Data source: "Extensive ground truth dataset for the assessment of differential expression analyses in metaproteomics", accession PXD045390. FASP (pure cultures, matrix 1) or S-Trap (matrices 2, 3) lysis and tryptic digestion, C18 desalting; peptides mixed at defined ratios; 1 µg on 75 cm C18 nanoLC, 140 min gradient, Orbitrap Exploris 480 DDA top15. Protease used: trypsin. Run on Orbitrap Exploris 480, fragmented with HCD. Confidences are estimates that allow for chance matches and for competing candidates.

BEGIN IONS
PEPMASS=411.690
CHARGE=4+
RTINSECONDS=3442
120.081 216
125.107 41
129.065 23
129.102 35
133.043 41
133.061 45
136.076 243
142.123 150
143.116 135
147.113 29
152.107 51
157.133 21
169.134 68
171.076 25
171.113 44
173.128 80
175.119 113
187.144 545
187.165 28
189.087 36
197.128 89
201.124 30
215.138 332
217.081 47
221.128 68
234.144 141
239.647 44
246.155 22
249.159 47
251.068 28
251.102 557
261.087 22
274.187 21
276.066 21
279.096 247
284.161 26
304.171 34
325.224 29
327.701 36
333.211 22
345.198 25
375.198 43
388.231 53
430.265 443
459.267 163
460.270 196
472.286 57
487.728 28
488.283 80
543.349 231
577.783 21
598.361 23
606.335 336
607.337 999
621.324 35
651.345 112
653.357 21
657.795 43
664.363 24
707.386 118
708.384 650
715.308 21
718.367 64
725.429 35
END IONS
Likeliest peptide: LTDC[Carbamidomethyl]YNFHDFRR, 90%
Calculated monoisotopic mass: 1642.7311 Da
Intensity explained: 23%
Backbone bonds with an ion: 5 of 11
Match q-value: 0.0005
Stretches of unproven order: L1-T2, Y5-D9, F10-R11
Labelled peaks: 120.081 = immonium F, 133.043 = immonium C(cam), 136.076 = immonium Y, 175.119 = y_1+, 187.144 = a_2+, 197.128 = b_2-H2O+, 215.138 = b_2+, 239.647 = y_3++, 487.728 = y_7-NH3++, 577.783 = y_8++, 657.795 = y_9++, 715.308 = y_10++